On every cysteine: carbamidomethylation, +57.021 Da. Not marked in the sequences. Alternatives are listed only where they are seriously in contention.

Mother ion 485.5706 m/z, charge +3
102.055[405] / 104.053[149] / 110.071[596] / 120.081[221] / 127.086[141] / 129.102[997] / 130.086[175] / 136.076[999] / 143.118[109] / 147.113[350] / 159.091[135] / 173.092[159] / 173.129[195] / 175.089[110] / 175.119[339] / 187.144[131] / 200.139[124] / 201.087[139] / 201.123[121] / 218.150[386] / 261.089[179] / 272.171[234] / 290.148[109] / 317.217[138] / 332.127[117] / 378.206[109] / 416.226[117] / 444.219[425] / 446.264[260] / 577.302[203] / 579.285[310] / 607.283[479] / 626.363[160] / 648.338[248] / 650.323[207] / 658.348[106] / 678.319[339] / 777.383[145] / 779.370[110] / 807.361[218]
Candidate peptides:
- SREAYAEAMEVAK (confidence 0.99)
Elemental formula: C61H99N17O22S
Theoretical neutral mass: 1453.6871 Da
Precursor error: +2.0 ppm
Bonds covered: 9 of 12
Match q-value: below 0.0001
Protein match: 14-3-3 domain-containing protein (DPMN_187485, A0A9D4I938)
Labelled peaks:
  147.113 y1
  218.150 y2
  317.217 y3
  446.264 y4
  577.302 y5
  648.338 y6
  777.383 y7
  444.219 b4
  607.283 b5
  678.319 b6
  807.361 b7
  129.102 y1-H2O
  130.086 y1-NH3
  200.139 y2-H2O
  201.123 y2-NH3
  416.226 a4
  579.285 a5
  650.323 a6
  779.370 a7
  173.092 EA-CO internal
  201.087 EA internal
  261.089 ME internal
  332.127 EAM internal
  102.055 imm. E
  104.053 imm. M
  136.076 imm. Y

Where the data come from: Source organism: Dreissena polymorpha. The digest was prepared with trypsin. Instrument of acquisition: Q Exactive HF.